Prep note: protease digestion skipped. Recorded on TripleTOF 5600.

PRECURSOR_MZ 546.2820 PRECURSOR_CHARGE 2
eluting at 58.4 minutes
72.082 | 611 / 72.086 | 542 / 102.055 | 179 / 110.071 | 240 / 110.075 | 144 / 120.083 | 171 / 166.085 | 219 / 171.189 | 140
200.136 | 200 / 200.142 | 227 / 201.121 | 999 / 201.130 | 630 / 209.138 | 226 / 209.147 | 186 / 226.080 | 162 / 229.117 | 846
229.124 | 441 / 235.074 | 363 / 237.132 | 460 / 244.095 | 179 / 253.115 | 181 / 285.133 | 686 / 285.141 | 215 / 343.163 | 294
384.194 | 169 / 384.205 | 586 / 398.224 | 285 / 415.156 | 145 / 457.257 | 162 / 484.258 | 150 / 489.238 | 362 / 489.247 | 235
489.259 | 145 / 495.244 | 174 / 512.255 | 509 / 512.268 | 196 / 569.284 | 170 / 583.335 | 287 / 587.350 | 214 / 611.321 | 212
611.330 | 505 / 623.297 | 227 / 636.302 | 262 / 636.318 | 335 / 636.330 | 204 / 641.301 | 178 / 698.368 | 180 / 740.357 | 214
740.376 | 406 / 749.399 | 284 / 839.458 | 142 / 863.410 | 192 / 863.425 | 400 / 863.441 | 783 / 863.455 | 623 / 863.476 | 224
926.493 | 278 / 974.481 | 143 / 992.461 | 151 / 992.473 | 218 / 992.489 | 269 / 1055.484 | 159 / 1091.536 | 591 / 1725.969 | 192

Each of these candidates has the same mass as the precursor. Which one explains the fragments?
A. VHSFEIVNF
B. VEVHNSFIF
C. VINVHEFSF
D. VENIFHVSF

Selected: D, VENIFHVSF.

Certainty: 99%
Assigned peaks:
72.082 → V immonium
102.055 → E immonium
110.071 → H immonium
120.083 → F immonium
166.085 → y1
201.121 → a2
229.117 → b2
253.115 → y2
343.163 → b3
384.205 → int FHV
489.247 → y4
636.318 → y5
740.376 → b6
749.399 → y6
863.441 → y7
974.481 → y8-H2O
992.489 → y8